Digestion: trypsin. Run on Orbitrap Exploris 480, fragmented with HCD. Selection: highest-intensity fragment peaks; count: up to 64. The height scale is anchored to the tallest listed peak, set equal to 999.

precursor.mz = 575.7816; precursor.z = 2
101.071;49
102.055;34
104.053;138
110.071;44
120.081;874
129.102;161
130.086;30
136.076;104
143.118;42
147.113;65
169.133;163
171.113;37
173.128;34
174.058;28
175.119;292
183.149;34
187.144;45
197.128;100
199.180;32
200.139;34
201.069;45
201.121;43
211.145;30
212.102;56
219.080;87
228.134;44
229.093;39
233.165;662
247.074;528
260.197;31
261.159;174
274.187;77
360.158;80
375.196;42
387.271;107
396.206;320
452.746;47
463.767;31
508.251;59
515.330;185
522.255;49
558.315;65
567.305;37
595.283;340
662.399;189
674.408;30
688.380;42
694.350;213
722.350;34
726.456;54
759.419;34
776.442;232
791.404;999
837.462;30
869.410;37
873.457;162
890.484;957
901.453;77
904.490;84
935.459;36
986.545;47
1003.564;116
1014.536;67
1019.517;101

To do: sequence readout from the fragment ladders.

Since the precursor at m/z 575.7816 has charge 2+, its neutral mass is 1149.549 Da.

y ladder (C-terminus first), start = water + proton (19.018):
y1 175.119: +156.101 = R
y ion 508.251: +333.132 = a mass that would fit F + W, or M(+15.99) + W
y ion 595.283: +87.032 = S
y ion 694.350: +99.067 = V
y ion 791.404: +97.054 = P
y ion 904.490: +113.086 = L/I
y ion 1019.517: +115.027 = D
Beyond the last y ion, up to the whole peptide (MH+): 131.04 = M

b ladder from the N-terminus, baseline proton = 1.007:
b2 247.074: +246.067 = a mass that would fit D + M
b3 360.158: +113.084 = L/I

From these steps alone: MDLPVS[333.132]R. L = Leu or Ile.

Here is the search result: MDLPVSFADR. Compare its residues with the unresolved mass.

Gap 333.132 -> FAD (333.132)
Total: 1149.549 Da calculated, 1149.549 Da from the precursor.

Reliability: high
Ions assigned: 791.404 is y7 | 120.081 is immonium F | 247.074 is b2 | 595.283 is y5 | 396.206 is y7 2+ | 175.119 is y1 | 694.350 is y6 | 169.133 is internal PV-CO | 104.053 is immonium M | 1019.517 is y9 | 197.128 is internal PV | 219.080 is a2 | 904.490 is y8 | 360.158 is b3 | 508.251 is y4 | 452.746 is y8 2+ | 183.149 is internal LP-CO | 211.145 is internal LP
Probably co-isolated: FLNNFQLVR (2+, m/z 575.82): 261.159 is b2 | 274.187 is y2 | 387.271 is y3 | 515.330 is y4 | 662.399 is y5 | 776.442 is y6 | 890.484 is y7 | 1003.564 is y8